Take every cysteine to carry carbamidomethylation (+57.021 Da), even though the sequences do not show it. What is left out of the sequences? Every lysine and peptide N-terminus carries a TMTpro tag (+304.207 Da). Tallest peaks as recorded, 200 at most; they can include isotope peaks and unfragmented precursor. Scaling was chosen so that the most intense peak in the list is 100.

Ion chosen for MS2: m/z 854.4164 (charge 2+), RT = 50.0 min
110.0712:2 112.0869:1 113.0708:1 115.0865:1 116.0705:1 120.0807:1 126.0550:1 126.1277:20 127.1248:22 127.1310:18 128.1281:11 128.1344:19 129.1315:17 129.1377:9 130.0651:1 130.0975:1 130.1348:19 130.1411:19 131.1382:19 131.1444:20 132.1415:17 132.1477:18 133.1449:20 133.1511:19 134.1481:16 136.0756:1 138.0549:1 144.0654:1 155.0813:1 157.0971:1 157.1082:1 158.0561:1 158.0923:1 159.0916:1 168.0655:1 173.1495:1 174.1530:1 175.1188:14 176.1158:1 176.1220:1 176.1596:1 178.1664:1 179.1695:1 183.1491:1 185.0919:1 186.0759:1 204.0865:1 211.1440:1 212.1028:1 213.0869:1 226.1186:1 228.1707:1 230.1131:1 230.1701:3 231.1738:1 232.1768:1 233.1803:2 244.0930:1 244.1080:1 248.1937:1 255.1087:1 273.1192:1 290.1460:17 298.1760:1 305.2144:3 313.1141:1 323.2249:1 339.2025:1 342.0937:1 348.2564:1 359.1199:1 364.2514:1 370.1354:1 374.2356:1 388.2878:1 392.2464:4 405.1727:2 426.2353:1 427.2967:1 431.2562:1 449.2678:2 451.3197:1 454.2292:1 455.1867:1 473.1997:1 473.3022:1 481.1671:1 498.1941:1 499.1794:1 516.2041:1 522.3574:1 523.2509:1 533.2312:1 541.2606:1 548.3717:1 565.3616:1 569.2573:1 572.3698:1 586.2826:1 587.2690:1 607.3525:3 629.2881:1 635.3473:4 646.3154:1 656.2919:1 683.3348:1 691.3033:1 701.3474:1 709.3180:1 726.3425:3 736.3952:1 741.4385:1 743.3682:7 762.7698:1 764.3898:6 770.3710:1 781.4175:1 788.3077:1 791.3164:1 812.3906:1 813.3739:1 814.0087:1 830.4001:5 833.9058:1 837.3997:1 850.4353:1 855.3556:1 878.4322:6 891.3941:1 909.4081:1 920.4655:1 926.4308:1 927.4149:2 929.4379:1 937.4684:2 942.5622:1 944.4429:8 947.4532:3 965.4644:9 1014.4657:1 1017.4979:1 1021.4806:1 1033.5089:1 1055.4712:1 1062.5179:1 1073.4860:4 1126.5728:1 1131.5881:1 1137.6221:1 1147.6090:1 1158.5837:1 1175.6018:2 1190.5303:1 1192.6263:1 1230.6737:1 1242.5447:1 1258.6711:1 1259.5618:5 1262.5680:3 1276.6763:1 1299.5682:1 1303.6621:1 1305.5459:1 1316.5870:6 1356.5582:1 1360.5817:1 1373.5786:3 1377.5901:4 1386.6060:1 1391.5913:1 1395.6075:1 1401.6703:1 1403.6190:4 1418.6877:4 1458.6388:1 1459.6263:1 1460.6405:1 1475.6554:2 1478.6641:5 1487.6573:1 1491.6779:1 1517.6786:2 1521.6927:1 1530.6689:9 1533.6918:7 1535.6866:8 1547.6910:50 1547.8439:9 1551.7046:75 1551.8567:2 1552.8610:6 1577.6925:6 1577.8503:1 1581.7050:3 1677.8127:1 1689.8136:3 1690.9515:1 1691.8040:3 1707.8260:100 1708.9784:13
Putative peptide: SGWENSPLQDDR
Estimated confidence: near certain, 99%
Other possibilities: none
Modified residues: only the fixed ones | Chemical formula: C66[13C]7H111N19[15N]2O26 | Mass error: -0.1 ppm | Share of listed intensity explained: 67% | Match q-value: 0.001 | Observed mass: 1706.818 Da | Residues whose order the peaks leave open: none
What each peak is: imm. R-NH3 at 112.0869, reporter ion at 126.1277, reporter ion at 127.1248, reporter ion at 127.1310, reporter ion at 128.1281, reporter ion at 128.1344, reporter ion at 129.1315, reporter ion at 129.1377, reporter ion at 130.1348, reporter ion at 130.1411, reporter ion at 131.1382, reporter ion at 131.1444, reporter ion at 132.1415, reporter ion at 132.1477, reporter ion at 133.1449, reporter ion at 133.1511, reporter ion at 134.1481, y1-H2O at 157.1082, y1-NH3 at 158.0923, imm. W at 159.0916, y1 at 175.1188, y1 isotope at 176.1220, y2-NH3 at 273.1192, y2 at 290.1460, int(SPL) at 298.1760, tag ion at 305.2144, int(PLQ) at 339.2025, int(QDD) at 359.1199, a1 at 364.2514, b1 at 392.2464, y3 at 405.1727, int(SPLQ) at 426.2353, b2-H2O at 431.2562, b2 at 449.2678, int(PLQD) at 454.2292, y4-NH3 at 516.2041, y4 at 533.2312, int(PLQDD) at 569.2573, a3 at 607.3525, y5-NH3 at 629.2881, b3 at 635.3473, y5 at 646.3154, y6-NH3 at 726.3425, a4 at 736.3952, y6 at 743.3682, b4 at 764.3898, y7-H2O at 812.3906, y7-NH3 at 813.3739, y7 at 830.4001, a5 at 850.4353, b5 at 878.4322, y8-H2O at 926.4308, y8-NH3 at 927.4149, a6 at 937.4684, y8 at 944.4429, b6-H2O at 947.4532, b6 at 965.4644, y9-H2O at 1055.4712, b7 at 1062.5179, y9 at 1073.4860, a8 at 1147.6090, b8-NH3 at 1158.5837, b8 at 1175.6018, y10-NH3 at 1242.5447, y10 at 1259.5618, y11-NH3 at 1299.5682, b9 at 1303.6621, y11 at 1316.5870, b10-NH3 at 1401.6703, b10 at 1418.6877, p at 1707.8260

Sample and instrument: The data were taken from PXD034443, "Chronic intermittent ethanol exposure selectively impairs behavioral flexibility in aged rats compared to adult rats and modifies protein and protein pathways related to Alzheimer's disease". The sample derives from Rattus norvegicus. Sample conditions: material: hippocampus; time: young adult (8 weeks old at start); tmt mix: ethanol gavage and water gavage rats; fraction: 14. The digestion used trypsin. What were the spectra measured on? Q Exactive HF.